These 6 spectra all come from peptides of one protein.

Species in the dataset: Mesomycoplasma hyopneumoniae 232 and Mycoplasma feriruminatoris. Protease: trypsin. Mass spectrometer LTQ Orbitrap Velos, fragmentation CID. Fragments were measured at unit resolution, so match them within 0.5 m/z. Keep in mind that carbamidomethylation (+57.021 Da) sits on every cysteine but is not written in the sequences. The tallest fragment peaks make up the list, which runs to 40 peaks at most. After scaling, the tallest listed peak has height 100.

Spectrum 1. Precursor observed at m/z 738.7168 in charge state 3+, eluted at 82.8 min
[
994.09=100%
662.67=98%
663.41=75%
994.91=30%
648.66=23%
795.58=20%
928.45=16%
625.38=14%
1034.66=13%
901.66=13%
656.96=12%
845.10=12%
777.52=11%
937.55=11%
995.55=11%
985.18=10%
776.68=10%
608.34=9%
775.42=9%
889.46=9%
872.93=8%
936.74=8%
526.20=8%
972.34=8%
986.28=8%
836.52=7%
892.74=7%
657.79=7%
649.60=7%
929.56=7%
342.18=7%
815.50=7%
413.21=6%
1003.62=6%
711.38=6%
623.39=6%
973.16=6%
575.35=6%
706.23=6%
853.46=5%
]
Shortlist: {"NNLALVTNEELNNISNSNIK": "99%"}
Fragment ions:
b3 342.18
b4 413.21
b5 526.20
y5 575.35
b6-NH3 608.34
y11++ 623.39
b6 625.38
b12++ 663.41
b13-H2O++ 711.38
y7 775.42
y14++ 795.58
y15++ 845.10
y8 889.46
y16++ 901.66
y17-NH3++ or y17-H2O++ 928.45
y9 1003.62
b19++ 1034.66

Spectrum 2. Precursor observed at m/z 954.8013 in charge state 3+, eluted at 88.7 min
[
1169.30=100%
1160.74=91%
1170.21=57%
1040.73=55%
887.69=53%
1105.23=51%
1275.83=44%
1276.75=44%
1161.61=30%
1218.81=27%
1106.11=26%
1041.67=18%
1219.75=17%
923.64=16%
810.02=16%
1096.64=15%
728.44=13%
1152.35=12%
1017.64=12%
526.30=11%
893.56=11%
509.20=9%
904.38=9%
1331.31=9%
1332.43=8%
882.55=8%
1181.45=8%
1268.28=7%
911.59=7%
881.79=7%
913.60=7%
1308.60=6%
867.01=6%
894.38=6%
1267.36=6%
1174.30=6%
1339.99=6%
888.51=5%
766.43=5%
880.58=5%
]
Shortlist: {"LAQNVQEYANLYFYQHLQNYSQK": "99%"}
Fragment ions:
b5 526.30
y11++ 728.44
b7-NH3 766.43
y12++ 810.02
y7 880.58
y21+++ 893.56
y14++ or b15++ 923.64
y8 or b9 1017.64
y16++ 1040.73
y17++ 1105.23
y18++ 1169.30
y19++ 1218.81
y20++ 1275.83
y10 1308.60
y21++ 1339.99

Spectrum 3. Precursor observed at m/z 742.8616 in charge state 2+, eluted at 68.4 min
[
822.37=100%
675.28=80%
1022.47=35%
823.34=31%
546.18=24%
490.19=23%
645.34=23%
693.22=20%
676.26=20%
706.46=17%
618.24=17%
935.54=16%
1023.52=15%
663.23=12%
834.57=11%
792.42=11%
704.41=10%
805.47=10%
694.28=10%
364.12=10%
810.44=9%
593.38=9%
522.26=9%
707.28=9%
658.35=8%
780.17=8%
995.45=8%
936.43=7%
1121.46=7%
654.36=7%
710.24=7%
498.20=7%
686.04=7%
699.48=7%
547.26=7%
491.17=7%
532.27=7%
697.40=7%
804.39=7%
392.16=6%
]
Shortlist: {"AYEVSIFGQSNNR": "99%"}
Fragment ions:
b3 364.12
y4 490.19
y4 iso1 491.17
a5 522.26
b5-H2O 532.27
y5 618.24
b6-H2O 645.34
y6-NH3 658.35
b6 663.23
y6 675.28
y6 iso1 676.26
b7-H2O 792.42
y7-H2O 804.39
b7 810.44
y7 822.37
y7 iso1 823.34
y8 935.54
y8 iso1 936.43
b9 995.45
y9 1022.47
y9 iso1 1023.52
y10 1121.46

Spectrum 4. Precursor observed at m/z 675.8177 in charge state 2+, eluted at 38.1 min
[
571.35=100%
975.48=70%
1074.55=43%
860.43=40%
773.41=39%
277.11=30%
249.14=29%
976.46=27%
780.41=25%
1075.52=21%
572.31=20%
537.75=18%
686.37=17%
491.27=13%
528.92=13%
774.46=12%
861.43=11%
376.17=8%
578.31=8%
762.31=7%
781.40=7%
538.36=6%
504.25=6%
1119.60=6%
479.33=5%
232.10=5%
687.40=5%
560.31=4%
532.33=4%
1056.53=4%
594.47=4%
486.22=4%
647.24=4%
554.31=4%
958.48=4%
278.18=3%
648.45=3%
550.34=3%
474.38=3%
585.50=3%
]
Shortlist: {"YLVDSSDPNQGR": "99%"}
Fragment ions:
y2 232.10
a2 249.14
b2 277.11
b3 376.17
y4 474.38
y9-H2O++ 479.33
b4 491.27
y10-H2O++ 528.92
y10++ 537.75
a5 550.34
y5-NH3 554.31
b5-H2O 560.31
y5 571.35
y5 iso1 572.31
b5 578.31
y11++ 594.47
b6-H2O 647.24
y6 686.37
y6 iso1 687.40
b7-H2O 762.31
y7 773.41
y7 iso1 774.46
b7 780.41
b7 iso1 781.40
y8 860.43
y8 iso1 861.43
y9-NH3 958.48
y9 975.48
y9 iso1 976.46
y10-H2O 1056.53
y10 1074.55
y10 iso1 1075.52
b10 1119.60

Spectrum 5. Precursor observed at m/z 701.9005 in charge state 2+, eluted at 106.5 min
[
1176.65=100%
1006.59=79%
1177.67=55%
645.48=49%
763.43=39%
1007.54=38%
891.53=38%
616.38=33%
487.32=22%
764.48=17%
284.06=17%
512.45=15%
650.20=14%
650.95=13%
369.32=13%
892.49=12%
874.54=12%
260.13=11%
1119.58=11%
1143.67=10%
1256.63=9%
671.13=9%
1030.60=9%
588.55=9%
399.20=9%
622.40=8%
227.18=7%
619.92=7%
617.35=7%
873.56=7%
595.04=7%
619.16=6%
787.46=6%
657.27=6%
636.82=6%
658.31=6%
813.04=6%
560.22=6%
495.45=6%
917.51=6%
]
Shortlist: {"LLGLDQFENILK": "99%"}
Fragment ions:
b2 227.18
y2 260.13
b3 284.06
a4 369.32
y4 487.32
b5 512.45
y9++ 560.22
y5 616.38
y5 iso1 617.35
b6-H2O 622.40
y11++ 645.48
y6 763.43
y6 iso1 764.48
b7 787.46
y7-H2O 873.56
y7-NH3 874.54
y7 891.53
y7 iso1 892.49
y8 1006.59
y8 iso1 1007.54
b9 1030.60
y9 1119.58
b10 1143.67
y10 1176.65
y10 iso1 1177.67
b11 1256.63

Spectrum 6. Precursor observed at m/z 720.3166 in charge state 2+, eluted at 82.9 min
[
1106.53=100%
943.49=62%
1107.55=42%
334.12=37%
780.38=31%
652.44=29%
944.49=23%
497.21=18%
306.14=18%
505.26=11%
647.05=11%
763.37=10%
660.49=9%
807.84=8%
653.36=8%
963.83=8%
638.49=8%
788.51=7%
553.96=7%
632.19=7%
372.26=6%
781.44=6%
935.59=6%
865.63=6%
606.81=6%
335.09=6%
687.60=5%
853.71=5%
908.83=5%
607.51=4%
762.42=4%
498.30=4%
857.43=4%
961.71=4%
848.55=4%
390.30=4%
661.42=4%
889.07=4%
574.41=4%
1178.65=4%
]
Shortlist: {"FWYYQFDQDK": "99%"}
Fragment ions:
a2 306.14
b2 334.12
y3-H2O 372.26
y3 390.30
b3 497.21
b3 iso1 498.30
y4 505.26
y8++ 553.96
y9++ 647.05
y5 652.44
y5 iso1 653.36
b4 660.49
b4 iso1 661.42
y6-H2O 762.42
y6-NH3 763.37
y6 780.38
y6 iso1 781.44
b5 788.51
b6 935.59
y7 943.49
y7 iso1 944.49
y8 1106.53
y8 iso1 1107.55
b8 1178.65

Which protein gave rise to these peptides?
ABC3 transporter permease C-terminal domain-containing protein (mhp452, Q600K3, Mesomycoplasma hyopneumoniae).